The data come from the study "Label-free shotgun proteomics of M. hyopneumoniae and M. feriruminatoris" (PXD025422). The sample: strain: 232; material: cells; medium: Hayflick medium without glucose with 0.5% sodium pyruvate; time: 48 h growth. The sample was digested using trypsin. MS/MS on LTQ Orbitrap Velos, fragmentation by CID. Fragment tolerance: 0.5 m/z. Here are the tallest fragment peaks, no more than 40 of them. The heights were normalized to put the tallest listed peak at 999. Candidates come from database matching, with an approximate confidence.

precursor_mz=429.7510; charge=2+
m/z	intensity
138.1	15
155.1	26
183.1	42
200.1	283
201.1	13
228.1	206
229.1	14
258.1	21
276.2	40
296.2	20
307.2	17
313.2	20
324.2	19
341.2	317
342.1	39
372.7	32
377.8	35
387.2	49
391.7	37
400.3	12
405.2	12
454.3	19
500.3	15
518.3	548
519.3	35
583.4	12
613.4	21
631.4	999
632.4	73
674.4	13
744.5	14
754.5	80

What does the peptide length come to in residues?
Peptide length = 7 residues.

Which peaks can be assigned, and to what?
a2 = 200.1; b2 = 228.1; y2-H2O = 258.1; y2 = 276.2; a3 = 313.2; b3-NH3 = 324.2; b3 = 341.2; y6^2 = 372.7; y3-H2O = 387.2; y3 = 405.2; b4 = 454.3; y4 = 518.3; y4+i = 519.3; b5 = 583.4; y5-H2O = 613.4; y5 = 631.4; y5+i = 632.4

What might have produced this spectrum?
{"NLIIEEK": "very strong"}

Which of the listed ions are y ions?
y2, y3, y4, y5 and y6.

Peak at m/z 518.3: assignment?
mz=518.3; ion=y4; description=the last 4 residues (IEEK), charge 1+

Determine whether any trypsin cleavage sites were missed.
Missed sites: 0.